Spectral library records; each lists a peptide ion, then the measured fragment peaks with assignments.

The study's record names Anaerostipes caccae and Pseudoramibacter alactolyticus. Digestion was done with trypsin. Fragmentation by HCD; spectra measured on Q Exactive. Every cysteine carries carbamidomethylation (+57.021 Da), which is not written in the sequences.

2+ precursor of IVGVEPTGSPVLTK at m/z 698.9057
97.864/56
100.076/64
101.071/79
102.055/126 [imm E]
103.975/56
108.937/55
110.071/79
129.065/77
129.102/431 [y1-H2O]
136.076/167
143.118/73
147.113/163 [y1]
152.071/75
157.097/264 [int. VG]
169.134/111
173.093/77
173.128/108
185.165/766 [a2]
199.107/73 [int. PT]
200.138/66
211.142/78
213.160/590 [b2]
228.134/69
229.118/79 [int. VE]
243.133/73
256.166/107 [int. VGV]
263.191/63
270.181/543 [b3]
286.141/126 [int. GVE]
314.232/66
341.256/292 [a4]
359.215/64
369.249/123 [b4]
385.207/179 [int. VGVE]
399.224/86
413.509/80
450.764/82
498.289/95 [b5]
557.364/312 [y5]
689.111/76
701.416/140 [y7]
720.525/86
775.306/67
784.448/87 [y8-H2O]
802.464/113 [y8]
881.488/100
899.521/999 [y9]
1010.532/119 [y10-H2O]
1028.571/357 [y10]
1029.551/138
1147.469/99
1184.664/384 [y12]
1185.642/134
1199.020/71
ID confidence: near certain, 99%

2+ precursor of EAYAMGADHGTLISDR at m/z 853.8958
120.081/146
129.102/110
130.086/37
136.068/45
136.076/480 [imm Y]
147.113/116
158.761/39
173.092/107 [a2]
174.675/37
175.120/275 [y1]
183.076/69 [b2-H2O]
184.149/36
201.088/251 [b2]
207.113/55 [int. AY-CO]
230.076/96
235.107/85 [int. AY]
246.181/49
249.166/62
274.104/59
314.173/105
318.148/64
334.141/176
346.139/247 [b3-H2O]
364.151/384 [b3]
377.184/252 [y3]
403.161/54
417.177/132 [b4-H2O]
435.189/304 [b4]
448.183/84
464.181/73
473.196/59
480.176/67
490.263/147 [y4]
562.277/69 [y11-H2O(2+)]
571.283/247 [y11(2+)]
593.258/67
603.347/79 [y5]
636.806/398 [y12(2+)]
672.322/347 [y13(2+)]
676.332/127
704.402/118 [y6]
723.099/68
753.859/269 [y14(2+)]
761.416/399 [y7]
765.369/60
806.399/107
836.401/103
844.891/523 [precursor-H2O(2+)]
881.463/74
892.475/78
898.480/524 [y8]
967.452/85
1013.502/313 [y9]
1061.353/72
1084.534/186 [y10]
1098.568/95
1123.546/71 [y11-H2O]
1141.558/999 [y11]
1254.591/81 [y12-H2O]
1272.606/590 [y12]
1330.617/81 [b13]
1343.637/330 [y13]
1506.694/108 [y14]
1694.323/81
ID confidence: near certain, 99%

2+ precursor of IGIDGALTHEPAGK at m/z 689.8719
110.071/215 [imm H]
120.081/167
129.103/404 [y1-H2O]
130.087/153 [y1-NH3]
136.076/142
143.118/267 [a2]
147.113/291 [y1]
171.113/410 [b2]
173.129/66
186.124/94 [y2-H2O]
197.128/74
201.123/169 [int. ID-CO]
203.104/95
204.135/300 [y2]
229.119/87 [int. ID]
242.149/79 [int. GAL]
244.093/114 [int. DGA]
260.198/216
275.171/105 [y3]
284.161/72
286.140/115 [int. GID]
300.192/297
343.162/81 [int. GIDG]
354.212/80 [y4-H2O]
357.178/69 [int. IDGA]
368.152/70
372.225/999 [y4]
386.203/72
391.238/132
399.225/247 [b4]
414.196/156
431.231/184
480.267/221
481.237/70 [int. LTHE]
483.253/125 [y5-H2O]
490.308/72
490.762/99 [y10(2+)]
499.290/95 [a6]
501.264/182 [y5]
527.282/134 [b6]
544.318/78
548.272/324 [y11(2+)]
552.271/70
568.257/74
604.822/199 [y12(2+)]
609.296/174
633.325/430 [y13(2+)]
638.326/253 [y6]
680.851/159
724.326/271
739.373/459 [y7]
834.438/66 [y8-H2O]
852.457/343 [y8]
853.448/161
878.478/84 [b9]
894.427/174
923.494/187 [y9]
980.515/495 [y10]
989.483/72
1007.518/260 [b10]
1008.494/120
1095.547/731 [y11]
1175.581/75
1265.627/155
ID confidence: near certain, 99%

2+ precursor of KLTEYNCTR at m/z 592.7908
83.616/98
84.081/914 [imm K-NH3]
86.097/116 [imm L/I]
110.072/211
129.103/999
142.788/101
147.113/171
175.119/121 [y1]
187.854/92
197.165/194
239.096/155
285.010/368
299.062/123
344.973/113
355.071/743
374.812/111
383.336/113
583.781/250 [precursor-H2O(2+)]
663.305/98
713.298/201 [y5]
739.127/123
842.343/137 [y6]
943.395/636 [y7]
1056.468/212 [y8]
ID confidence: near certain, 99%